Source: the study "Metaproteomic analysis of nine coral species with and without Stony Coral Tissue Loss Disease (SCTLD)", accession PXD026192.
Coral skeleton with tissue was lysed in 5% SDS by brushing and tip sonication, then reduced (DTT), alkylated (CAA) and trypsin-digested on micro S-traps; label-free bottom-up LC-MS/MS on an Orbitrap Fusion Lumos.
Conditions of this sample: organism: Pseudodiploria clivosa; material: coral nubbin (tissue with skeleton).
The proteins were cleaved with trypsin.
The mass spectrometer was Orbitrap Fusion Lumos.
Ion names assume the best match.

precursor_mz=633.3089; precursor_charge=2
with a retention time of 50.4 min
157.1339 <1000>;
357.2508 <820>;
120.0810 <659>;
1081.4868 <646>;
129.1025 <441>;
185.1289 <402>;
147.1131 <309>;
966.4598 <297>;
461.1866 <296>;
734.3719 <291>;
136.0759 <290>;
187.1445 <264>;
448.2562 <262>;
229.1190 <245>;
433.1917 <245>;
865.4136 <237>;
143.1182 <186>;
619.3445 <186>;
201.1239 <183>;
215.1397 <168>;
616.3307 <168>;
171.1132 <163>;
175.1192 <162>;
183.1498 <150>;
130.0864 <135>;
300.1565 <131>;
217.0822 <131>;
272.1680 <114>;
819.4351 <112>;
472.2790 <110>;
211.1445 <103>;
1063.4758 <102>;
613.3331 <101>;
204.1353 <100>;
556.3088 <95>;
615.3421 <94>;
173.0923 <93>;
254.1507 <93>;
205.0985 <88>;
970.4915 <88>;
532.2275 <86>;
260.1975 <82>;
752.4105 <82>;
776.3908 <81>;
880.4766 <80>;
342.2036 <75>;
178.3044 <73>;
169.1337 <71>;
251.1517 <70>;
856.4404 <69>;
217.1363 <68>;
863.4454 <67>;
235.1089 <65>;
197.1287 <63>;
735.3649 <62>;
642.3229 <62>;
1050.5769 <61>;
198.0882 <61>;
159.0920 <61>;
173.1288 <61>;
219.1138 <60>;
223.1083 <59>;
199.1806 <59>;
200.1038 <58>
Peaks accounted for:
* 147.1131 = y1+
* 260.1975 = y2+
* 357.2508 = y3+
* 472.2790 = y4+
* 619.3445 = y5+
* 734.3719 = y6+
* 865.4136 = y7+
* 966.4598 = y8+
* 1081.4868 = y9+
* 185.1289 = b2+
* 300.1565 = b3+
* 129.1025 = y1-H2O+
* 130.0864 = y1-NH3+
* 1063.4758 = y9-H2O+
* 157.1339 = a2+
* 183.1498 = int. PI-CO
* 201.1239 = int. LD-CO
* 211.1445 = int. PI
* 217.0822 = int. DT
* 229.1190 = int. LD
* 120.0810 = Imm-F
Peptide: ALDTMN(+0.98)FDPIK
Certainty: firm, 99%
Could also be: none
PTMs: deamidation on N6; Elemental formula: C56H88N12O19S; Calculated mass: 1264.6009 Da; Mass error: +1.8 ppm; Cleavages seen: 9 of 10; Observed mass: 1264.603 Da; Residues the ladder does not order: A1-L2